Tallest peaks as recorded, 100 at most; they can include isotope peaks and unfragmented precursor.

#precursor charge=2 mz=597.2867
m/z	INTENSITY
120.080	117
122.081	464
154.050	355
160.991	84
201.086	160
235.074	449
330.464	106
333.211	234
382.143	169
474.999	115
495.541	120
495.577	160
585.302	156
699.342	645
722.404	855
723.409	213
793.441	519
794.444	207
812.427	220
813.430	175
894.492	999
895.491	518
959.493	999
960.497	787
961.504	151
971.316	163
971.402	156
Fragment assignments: 585.302 [y5], 699.342 [y6 +N], 812.427 [y7 +I], 959.493 [y8 +F], 235.074 [b2 +SM(ox)], 382.143 [b3 +F], 120.080 [imm. F], 813.430 [y7 M+1]
Putative peptide: SM(ox)FINFGYAK 90%
Monoisotopic mass: 1192.5587 Da | Matched intensity: 32% | Cleavages seen: 4 of 9 | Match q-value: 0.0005 | Protein: glutamine--tRNA ligase (SS50377_18464, V6LCI5) | Species: Spironucleus salmonicida | Measured neutral mass: 1192.559 Da
Probably mixed in: EAVTAFEIVSK/2 at m/z 597.32, with 201.086 [b2], 333.211 [y3], 722.404 [y6], 793.441 [y7], 894.492 [y8], 960.497 [b9]

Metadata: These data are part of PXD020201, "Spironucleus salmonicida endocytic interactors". The sample derives from Spironucleus salmonicida. The sample: extract: native anti-HA co-immunoprecipitation eluate. The sample was digested using trypsin. Instrument: Orbitrap Fusion Lumos.